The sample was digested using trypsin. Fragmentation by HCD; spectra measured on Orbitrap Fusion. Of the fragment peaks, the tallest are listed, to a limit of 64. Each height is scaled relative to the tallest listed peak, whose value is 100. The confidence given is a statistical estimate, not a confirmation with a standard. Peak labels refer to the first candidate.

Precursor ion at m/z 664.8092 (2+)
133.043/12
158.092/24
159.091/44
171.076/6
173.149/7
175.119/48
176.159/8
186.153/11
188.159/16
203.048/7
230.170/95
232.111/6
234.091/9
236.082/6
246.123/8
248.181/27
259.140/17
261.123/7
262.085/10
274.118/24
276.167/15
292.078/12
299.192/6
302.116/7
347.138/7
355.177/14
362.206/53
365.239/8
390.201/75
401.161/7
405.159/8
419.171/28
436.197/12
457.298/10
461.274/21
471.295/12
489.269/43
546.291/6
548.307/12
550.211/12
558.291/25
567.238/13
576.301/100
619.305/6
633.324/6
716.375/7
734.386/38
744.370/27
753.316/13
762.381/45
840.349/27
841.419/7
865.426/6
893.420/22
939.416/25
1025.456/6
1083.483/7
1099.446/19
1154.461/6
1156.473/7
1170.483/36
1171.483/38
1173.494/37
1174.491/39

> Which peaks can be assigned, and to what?
133.04 -> Imm-C(cam); 158.09 -> y1-NH3; 159.09 -> Imm-W; 175.12 -> y1; 230.17 -> intact tag; 234.09 -> internal-C[Carbamidomethyl]T-CO; 246.12 -> internal-SW-CO; 259.14 -> y2-NH3; 262.09 -> internal-C[Carbamidomethyl]T; 274.12 -> internal-SW; 276.17 -> y2; 292.08 -> internal-MC[Carbamidomethyl]; 362.21 -> a1; 390.20 -> b1; 405.16 -> internal-SWM; 419.17 -> y3-NH3; 436.20 -> y3; 461.27 -> a2; 489.27 -> b2; 548.31 -> a3; 550.21 -> y4-NH3; 558.29 -> b3-H2O; 567.24 -> y4; 576.30 -> b3; 734.39 -> a4; 744.37 -> b4-H2O; 753.32 -> y5; 762.38 -> b4; 840.35 -> y6; 865.43 -> a5; 893.42 -> b5; 939.42 -> y7

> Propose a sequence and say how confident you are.
1) [TMT6plex]-C[Carbamidomethyl]VSWMC[Carbamidomethyl]TR (confidence 99%)